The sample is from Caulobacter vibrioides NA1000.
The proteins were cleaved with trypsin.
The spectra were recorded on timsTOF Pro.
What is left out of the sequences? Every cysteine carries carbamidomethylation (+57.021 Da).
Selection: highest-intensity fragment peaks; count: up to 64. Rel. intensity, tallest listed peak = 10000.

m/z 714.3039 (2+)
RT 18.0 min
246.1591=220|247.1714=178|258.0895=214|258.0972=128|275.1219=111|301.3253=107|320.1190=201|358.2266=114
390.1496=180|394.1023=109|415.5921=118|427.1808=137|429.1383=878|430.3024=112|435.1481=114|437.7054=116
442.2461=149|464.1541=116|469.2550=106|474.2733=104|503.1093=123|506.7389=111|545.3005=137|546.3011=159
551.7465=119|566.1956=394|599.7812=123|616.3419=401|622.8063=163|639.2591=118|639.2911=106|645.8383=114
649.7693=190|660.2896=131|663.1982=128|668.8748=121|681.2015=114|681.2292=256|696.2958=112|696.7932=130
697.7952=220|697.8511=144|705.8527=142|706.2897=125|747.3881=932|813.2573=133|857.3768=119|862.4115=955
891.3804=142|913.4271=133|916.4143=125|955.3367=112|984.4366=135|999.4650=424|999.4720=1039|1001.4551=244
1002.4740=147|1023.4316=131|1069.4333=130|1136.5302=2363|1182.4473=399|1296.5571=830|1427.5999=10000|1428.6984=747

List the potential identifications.
1. MCHHDMAAIDAR - 0.99

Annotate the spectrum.
p at 1427.5999, y10 at 1136.5302, y8 at 862.4115, y7 at 747.3881, b3 at 429.1383, y11 at 1296.5571, y9 at 999.4650, y6 at 616.3419, b10 at 1182.4473, b4 at 566.1956, b5 at 681.2292, y2 at 246.1591, y5 at 545.3005, y4 at 474.2733

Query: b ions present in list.
b3, b4, b5 and b10.

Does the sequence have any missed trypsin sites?
None.